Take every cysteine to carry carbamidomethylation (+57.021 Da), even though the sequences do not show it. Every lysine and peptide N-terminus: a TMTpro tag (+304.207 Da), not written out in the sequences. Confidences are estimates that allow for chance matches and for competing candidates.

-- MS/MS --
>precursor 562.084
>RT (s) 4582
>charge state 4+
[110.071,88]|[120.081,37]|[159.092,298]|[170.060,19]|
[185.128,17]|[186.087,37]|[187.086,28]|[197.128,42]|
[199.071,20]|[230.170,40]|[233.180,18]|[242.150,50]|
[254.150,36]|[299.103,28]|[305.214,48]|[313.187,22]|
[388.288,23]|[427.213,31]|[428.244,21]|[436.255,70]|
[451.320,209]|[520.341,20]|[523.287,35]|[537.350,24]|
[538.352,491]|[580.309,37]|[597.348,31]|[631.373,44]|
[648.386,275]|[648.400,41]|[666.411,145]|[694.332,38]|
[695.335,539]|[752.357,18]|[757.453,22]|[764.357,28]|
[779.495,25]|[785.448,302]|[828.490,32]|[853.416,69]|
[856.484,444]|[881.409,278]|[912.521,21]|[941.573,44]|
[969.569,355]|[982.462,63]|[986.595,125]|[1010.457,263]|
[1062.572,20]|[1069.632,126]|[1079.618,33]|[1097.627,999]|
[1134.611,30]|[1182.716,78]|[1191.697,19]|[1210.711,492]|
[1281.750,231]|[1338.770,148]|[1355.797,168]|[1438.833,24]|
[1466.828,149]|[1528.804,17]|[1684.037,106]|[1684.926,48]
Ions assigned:
1097.627	b7
1210.711	b8
538.352	y2
856.484	b5
969.569	b6
785.448	b4
648.386	b3
1281.750	b9
451.320	y1
1466.828	b11
1338.770	b10
666.411	y3
1069.632	a7
110.071	immonium H
1182.716	a8
242.150	LQ internal
305.214	cleaved tag
941.573	a6
648.400	y3-H2O
186.087	GQ internal
1079.618	b7-H2O
828.490	a5
597.348	b8-NH3++
779.495	y4
1438.833	a11
757.453	a4
313.187	ALQ internal
520.341	y2-H2O
185.128	AL internal
Candidate: TLEHALQLAGQLQSK [almost certain, 99%]
Modifications: only the fixed ones | Chemical formula: C87[13C]14H171N23[15N]4O29 | Theoretical neutral mass: 2244.3087 Da | Intensity explained: 65% | Cleavages seen: 12 of 14 | Precursor neutral mass: 2244.307 Da

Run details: This sample is of Rattus norvegicus origin. Enzyme: trypsin. Mass spectrometer used: Q Exactive HF.